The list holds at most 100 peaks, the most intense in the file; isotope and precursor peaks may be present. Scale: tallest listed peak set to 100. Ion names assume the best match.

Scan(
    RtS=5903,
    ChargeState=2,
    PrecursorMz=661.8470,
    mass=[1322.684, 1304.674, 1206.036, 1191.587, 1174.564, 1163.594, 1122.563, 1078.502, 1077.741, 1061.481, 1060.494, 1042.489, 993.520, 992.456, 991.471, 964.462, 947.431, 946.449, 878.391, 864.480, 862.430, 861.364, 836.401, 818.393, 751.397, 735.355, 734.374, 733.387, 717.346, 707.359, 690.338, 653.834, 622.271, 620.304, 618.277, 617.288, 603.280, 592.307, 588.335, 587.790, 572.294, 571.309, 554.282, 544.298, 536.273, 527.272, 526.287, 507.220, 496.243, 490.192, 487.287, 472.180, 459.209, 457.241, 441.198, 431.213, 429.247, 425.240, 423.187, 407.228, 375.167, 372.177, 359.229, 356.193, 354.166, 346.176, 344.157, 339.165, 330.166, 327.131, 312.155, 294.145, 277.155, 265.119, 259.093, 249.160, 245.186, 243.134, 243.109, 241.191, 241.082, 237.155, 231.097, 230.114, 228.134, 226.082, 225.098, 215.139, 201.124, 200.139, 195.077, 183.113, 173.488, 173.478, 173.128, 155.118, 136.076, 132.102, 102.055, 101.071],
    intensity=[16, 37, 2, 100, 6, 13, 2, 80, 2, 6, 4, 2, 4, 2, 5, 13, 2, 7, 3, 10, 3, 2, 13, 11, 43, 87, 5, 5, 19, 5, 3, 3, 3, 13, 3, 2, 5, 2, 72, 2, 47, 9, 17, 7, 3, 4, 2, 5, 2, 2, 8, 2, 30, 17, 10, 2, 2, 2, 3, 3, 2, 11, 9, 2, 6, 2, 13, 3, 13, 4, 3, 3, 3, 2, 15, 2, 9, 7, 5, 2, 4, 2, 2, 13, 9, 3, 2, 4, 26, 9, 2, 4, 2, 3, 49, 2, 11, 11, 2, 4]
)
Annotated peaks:
* 132.102 = y1 +L
* 245.186 = y2 +L
* 359.229 = y3 +N
* 487.287 = y4 +Q
* 588.335 = y5 +T
* 751.397 = y6 +Y
* 864.480 = y7 +L
* 993.520 = y8 +E
* 1122.563 = y9 +E
* 201.124 = b2 +SL
* 330.166 = b3 +E
* 459.209 = b4 +E
* 572.294 = b5 +L
* 735.355 = b6 +Y
* 836.401 = b7 +T
* 964.462 = b8 +Q
* 1078.502 = b9 +N
* 1191.587 = b10 +L
* 571.309 = y5-NH3
* 733.387 = y6-H2O
* 734.374 = y6-NH3
* 183.113 = b2-H2O
* 312.155 = b3-H2O
* 441.198 = b4-H2O
* 554.282 = b5-H2O
* 717.346 = b6-H2O
* 818.393 = b7-H2O
* 946.449 = b8-H2O
* 947.431 = b8-NH3
* 1060.494 = b9-H2O
* 1061.481 = b9-NH3
* 1174.564 = b10-NH3
* 173.128 = a2
* 431.213 = a4
* 544.298 = a5
* 707.359 = a6
* 1163.594 = a10
* 1322.684 = p
* 200.139 = int(NL-CO)
* 215.139 = int(LE-CO)
* 228.134 = int(NL)
* 230.114 = int(TQ)
* 231.097 = int(EE-CO)
* 241.082 = int(EE-H2O)
* 243.109 = int(QN)
* 243.134 = int(LE)
* 249.160 = int(LY-CO)
* 259.093 = int(EE)
* 265.119 = int(YT)
* 277.155 = int(LY)
* 344.157 = int(TQN)
* 354.166 = int(LEE-H2O)
* 356.193 = int(QNL)
* 372.177 = int(LEE)
* 457.241 = int(TQNL)
* 507.220 = int(YTQN)
* 101.071 = imm(Q)
* 102.055 = imm(E)
* 136.076 = imm(Y)
Best match: SLEELYTQNLL - 0.99
Mods: none | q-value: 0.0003 | Protein's organism: Homo sapiens | Order not fixed by the main ion series: S1-L2

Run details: The biological material was derived from Homo sapiens. The sample: run type: fraction series; strain: SK-N-MC expressing HLA-A*02:01; material: cells; health: Ewing sarcoma; treatment: untreated; extract: HLA class I peptides (bb7.2 immunoprecipitation); fraction: 1. The experiment did not involve protease digestion of the sample. The spectra were recorded on Orbitrap Fusion.